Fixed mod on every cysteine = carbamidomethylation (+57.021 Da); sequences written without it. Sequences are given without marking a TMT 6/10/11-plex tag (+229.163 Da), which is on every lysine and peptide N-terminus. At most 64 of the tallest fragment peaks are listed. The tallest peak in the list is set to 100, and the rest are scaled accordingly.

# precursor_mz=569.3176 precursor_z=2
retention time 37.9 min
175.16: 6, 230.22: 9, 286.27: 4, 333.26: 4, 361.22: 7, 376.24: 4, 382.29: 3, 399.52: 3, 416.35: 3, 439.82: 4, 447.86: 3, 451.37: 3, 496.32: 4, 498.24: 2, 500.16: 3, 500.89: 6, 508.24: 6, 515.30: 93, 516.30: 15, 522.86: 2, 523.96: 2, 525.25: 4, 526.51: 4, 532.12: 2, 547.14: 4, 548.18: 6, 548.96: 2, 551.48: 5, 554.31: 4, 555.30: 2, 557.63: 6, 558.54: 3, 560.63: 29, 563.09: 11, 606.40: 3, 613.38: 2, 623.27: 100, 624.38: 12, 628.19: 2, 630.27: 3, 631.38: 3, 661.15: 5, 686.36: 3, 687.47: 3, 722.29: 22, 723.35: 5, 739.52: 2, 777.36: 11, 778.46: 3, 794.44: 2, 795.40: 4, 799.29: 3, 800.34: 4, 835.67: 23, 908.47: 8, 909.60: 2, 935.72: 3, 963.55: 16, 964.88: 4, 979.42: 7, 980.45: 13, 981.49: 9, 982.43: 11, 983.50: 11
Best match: MFDVLQR
Chance of being right: 0.99
Modified residues: only the fixed ones; Chemical formula: C48[13C]4H85N12[15N]O13S; Calculated mass: 1136.6215 Da; Error: -0.8 ppm; Bond coverage: 5 of 6; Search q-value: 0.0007; Source protein: Apoptosis-stimulating of p53 protein 2 (TP53BP2, Q13625); Order taken from the database: L5-Q6
Fragment ions:
y1	175.16
y3	416.35
y4	515.30
y5	630.27
y6	777.36
b1	361.22
b2	508.24
b3	623.27
b4	722.29
b6	963.55
y4-NH3	498.24
y5-NH3	613.38
a1	333.26
p-H2O²⁺	560.63
y4 M+1	516.30
b3 M+1	624.38
b4 M+1	723.35
y6 M+1	778.46

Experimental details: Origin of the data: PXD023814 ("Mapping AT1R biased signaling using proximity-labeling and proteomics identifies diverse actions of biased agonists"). The specimen is from Homo sapiens. Recorded for this sample: material: cells (streptavidin-enriched proximity-labeled proteins); genotype: doxycycline-inducible AT1R-APEX overexpression; extract: biotin-streptavidin enrichment; method: TMT multiplexed labeling, Orbitrap. The proteins underwent trypsin digestion. The data were collected using CID fragmentation. Fragment m/z values are accurate only to about 0.5.